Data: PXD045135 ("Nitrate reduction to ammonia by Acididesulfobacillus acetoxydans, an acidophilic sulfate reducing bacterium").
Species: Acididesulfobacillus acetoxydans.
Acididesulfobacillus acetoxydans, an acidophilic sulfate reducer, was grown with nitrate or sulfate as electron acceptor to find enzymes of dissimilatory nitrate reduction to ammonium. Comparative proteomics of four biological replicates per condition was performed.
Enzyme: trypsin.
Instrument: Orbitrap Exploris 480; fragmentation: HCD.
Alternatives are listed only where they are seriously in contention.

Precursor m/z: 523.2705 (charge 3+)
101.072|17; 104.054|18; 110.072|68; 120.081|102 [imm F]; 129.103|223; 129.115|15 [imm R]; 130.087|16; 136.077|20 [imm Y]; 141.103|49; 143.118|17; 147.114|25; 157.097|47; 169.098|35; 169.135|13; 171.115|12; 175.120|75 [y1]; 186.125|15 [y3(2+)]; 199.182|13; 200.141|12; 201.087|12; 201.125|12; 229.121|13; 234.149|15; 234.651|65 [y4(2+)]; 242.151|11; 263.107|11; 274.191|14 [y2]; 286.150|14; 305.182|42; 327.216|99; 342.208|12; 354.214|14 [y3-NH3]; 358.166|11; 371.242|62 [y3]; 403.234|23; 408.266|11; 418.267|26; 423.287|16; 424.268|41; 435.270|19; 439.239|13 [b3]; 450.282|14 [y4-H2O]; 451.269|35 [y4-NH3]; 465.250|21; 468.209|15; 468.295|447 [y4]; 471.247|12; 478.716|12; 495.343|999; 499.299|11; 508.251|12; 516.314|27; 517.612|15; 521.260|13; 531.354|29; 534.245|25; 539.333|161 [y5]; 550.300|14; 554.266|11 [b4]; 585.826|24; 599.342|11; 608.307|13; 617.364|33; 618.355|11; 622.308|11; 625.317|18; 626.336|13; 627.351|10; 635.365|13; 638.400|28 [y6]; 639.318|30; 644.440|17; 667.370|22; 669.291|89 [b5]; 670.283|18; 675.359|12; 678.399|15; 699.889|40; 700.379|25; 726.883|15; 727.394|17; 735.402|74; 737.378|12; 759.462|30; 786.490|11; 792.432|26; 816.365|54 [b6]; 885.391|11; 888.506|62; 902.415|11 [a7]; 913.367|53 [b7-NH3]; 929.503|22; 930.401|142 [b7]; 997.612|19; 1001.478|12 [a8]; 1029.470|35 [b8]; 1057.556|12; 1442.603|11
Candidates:
#1 KYFDDFNVAPPVR	99%
Mods: none; Monoisotopic mass: 1566.7831 Da; Share of listed intensity explained: 35%; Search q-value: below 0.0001; Order not fixed by the main ion series: K1-F3
Another precursor seems to contribute: GVEDILIASK, charge 2, m/z 522.80; its peaks: y1 147.114, b2 157.097, y3 305.182, y4 418.267, y5 531.354, y6 644.440, y7 759.462, y8 888.506